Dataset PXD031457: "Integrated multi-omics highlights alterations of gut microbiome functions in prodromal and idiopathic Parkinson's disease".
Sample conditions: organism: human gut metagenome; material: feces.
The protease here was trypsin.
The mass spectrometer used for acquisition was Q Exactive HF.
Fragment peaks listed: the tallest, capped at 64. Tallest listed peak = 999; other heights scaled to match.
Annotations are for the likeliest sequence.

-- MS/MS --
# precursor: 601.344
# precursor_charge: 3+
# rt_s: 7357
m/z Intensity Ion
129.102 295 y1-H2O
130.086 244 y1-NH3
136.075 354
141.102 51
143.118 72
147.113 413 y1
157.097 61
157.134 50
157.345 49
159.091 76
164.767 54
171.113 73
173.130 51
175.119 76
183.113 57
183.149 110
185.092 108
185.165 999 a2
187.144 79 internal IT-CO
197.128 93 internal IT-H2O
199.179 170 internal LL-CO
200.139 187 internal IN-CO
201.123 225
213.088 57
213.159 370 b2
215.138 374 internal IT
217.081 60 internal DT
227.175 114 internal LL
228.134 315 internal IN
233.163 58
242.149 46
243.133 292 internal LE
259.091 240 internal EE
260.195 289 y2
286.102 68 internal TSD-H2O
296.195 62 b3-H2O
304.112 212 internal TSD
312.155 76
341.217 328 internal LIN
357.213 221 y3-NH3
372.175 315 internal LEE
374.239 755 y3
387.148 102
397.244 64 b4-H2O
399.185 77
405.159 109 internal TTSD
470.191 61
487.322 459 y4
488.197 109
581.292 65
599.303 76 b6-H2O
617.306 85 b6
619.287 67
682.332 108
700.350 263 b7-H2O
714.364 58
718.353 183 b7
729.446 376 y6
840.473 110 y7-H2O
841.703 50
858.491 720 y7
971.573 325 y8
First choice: VITTSDTLLEELINLK (confidence 0.99)
Mods: none
Elemental formula: C80H140N18O28
Monoisotopic mass: 1801.0084 Da
Explained intensity: 79%
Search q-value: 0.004